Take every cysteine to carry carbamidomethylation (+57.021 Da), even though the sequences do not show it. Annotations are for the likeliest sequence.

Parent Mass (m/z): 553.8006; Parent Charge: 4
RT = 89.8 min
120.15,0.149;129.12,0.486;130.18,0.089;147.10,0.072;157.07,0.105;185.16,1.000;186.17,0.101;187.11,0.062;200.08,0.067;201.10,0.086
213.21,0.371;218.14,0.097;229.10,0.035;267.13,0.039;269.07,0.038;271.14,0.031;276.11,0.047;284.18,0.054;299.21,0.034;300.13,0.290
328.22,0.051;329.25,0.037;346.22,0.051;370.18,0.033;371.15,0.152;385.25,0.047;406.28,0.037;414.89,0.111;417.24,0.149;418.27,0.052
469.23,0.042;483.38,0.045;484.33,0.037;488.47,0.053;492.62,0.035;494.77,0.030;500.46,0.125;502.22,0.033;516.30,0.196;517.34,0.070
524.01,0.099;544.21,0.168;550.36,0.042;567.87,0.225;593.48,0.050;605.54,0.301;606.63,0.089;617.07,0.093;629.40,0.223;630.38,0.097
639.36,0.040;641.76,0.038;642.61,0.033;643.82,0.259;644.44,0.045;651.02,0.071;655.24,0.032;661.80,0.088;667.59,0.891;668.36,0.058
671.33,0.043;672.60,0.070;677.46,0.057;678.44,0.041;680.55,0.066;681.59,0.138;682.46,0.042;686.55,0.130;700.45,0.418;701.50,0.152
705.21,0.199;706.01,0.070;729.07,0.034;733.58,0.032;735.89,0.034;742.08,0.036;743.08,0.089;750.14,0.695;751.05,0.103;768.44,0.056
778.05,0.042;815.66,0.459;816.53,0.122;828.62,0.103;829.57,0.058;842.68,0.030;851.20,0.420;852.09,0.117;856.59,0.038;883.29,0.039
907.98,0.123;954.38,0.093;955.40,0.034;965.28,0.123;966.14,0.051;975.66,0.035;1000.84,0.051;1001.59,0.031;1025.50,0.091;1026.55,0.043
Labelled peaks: 120.15 is Imm-F; 129.12 is y1-H2O; 147.10 is y1; 185.16 is a2; 201.10 is y2-NH3; 213.21 is b2; 218.14 is y2; 284.18 is b3; 328.22 is y3-H2O; 346.22 is y3; 414.89 is y8++; 417.24 is y4; 418.27 is y4 isotope; 500.46 is y14+++; 516.30 is y5; 517.34 is y5 isotope; 524.01 is y10++; 544.21 is y15+++; 567.87 is y16+++; 605.54 is y17+++; 617.07 is y12++; 629.40 is y6; 630.38 is y6 isotope; 643.82 is y18+++; 667.59 is y19+++; 681.59 is y13++; 700.45 is y7; 701.50 is y7 isotope; 705.21 is y20+++; 750.14 is y14++; 815.66 is y15++; 828.62 is y8; 829.57 is y8 isotope; 851.20 is y16++; 907.98 is y17++; 965.28 is y18++; 975.66 is y9
Call: VLADIAMHEGEAFKAIVAQAK
Probability: 99%
Could also be: none
Molecular formula: C99H162N26O29S
Error: +0.5 ppm
Share of listed intensity explained: 69%
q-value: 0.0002
Protein match: Large ribosomal subunit protein bL20 (rplT, A0A147JBG1)
Observed mass: 2211.173 Da
Residues whose order the peaks leave open: G10-E11

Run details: Species in the dataset: Rhizobium sp. Leaf68 and Sphingomonas sp. Leaf257. The proteins were cleaved with trypsin. Data were collected with HCD fragmentation on Orbitrap Fusion. Fragment m/z values are accurate only to about 0.5.